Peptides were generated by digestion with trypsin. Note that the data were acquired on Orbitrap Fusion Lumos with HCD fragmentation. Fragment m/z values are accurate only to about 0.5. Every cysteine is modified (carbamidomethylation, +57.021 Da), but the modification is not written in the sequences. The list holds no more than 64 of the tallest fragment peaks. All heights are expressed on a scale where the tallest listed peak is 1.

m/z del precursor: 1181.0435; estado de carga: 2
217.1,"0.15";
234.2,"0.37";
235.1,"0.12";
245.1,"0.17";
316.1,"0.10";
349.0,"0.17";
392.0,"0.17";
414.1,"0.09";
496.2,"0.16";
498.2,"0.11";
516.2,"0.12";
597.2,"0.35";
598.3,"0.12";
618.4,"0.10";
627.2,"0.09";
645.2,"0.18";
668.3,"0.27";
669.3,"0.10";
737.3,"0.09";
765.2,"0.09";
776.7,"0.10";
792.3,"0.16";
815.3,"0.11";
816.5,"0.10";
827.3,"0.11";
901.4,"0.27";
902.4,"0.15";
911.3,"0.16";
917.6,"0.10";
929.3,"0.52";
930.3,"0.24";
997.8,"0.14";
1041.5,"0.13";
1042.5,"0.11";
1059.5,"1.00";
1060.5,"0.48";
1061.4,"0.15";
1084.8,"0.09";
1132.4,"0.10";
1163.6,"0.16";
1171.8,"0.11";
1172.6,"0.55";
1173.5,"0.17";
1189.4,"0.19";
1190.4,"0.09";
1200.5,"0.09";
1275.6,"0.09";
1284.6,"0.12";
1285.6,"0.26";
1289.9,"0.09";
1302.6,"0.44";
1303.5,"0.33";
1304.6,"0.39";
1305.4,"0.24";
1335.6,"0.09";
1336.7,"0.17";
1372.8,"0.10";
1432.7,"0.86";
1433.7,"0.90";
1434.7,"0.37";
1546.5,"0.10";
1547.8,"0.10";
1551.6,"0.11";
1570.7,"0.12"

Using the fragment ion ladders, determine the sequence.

Precursor neutral mass is 2360.072 Da (m/z 1181.0435, charge state 2+).

Reading the y ions from the C-terminus, with water plus a proton (19.018) as the start:
y2 234.2: +215.2 = possibly K/Q + S, or N + T
y3 349.0: +114.8 = D
y4 496.2: +147.2 = F
y5 597.2: +101.0 = T
y6 668.3: +71.1 = A
y7 815.3: +147.0 = F
y9 1059.5: +244.2 = possibly D + E, or F + P, or L/I + M, or M(+15.99) + P
y10 1172.6: +113.1 = L/I
y11 1335.6: +163.0 = Y
y12 1432.7: +97.1 = P
MH+ minus the last y ion: 928.4 = unidentified residues

Here is the b series, read from the N-terminus and starting from a proton (1.007):
b2 245.1: +244.1 = possibly D + E, or F + P, or L/I + M, or M(+15.99) + P
b3 316.1: +71.0 = A
b5 516.2: +200.1 = possibly A + E, or L/I + S, or T + V
b6 645.2: +129.0 = E
b7 792.3: +147.1 = F
b8 929.3: +137.0 = H
b10 1189.4: +260.1 = possibly E + M, or F + L/I, or L/I + M(+15.99), or P + Y
b11 1302.6: +113.2 = L/I
b13 1546.5: +243.9 = possibly D + E, or F + P, or L/I + M, or M(+15.99) + P

The steps fix (244.1 Da)A(200.1 Da)EFHPYL(243.9 Da)FATFD(215.2 Da), where a mass stands for residues that they leave open. Mass does not tell L from I, so L stands for either.

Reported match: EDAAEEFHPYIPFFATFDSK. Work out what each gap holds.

244.1 Da is ED, whose residues add up to 244.070.
200.1 Da is AE, whose residues add up to 200.080.
243.9 Da is PF, whose residues add up to 244.121.
215.2 Da is SK, whose residues add up to 215.127.
Its calculated mass is 2360.064 Da, and the precursor gives 2360.072.

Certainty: 0.99
Matched peaks: y9 1059.5, y12 M+1 1433.7, y12 1432.7, y10 1172.6, b8 929.3, y9 M+1 1060.5, b11 1302.6, y2 234.2, y5 597.2, b11 M+1 1303.5, a8 901.4, y6 668.3, b8 M+1 930.3, b10 1189.4, b6 645.2, y3 349.0, y10 M+1 1173.5, b2 245.1, b8-H2O 911.3, y4 496.2, b7 792.3, a2 or y2-NH3 217.1, y9-H2O 1041.5, b5 516.2, y5 M+1 598.3, b11-H2O 1284.6, b5-H2O 498.2, y7 815.3, b13 1546.5, y6 M+1 669.3, b3 316.1, b10 M+1 1190.4, y11 1335.6, b6-H2O 627.2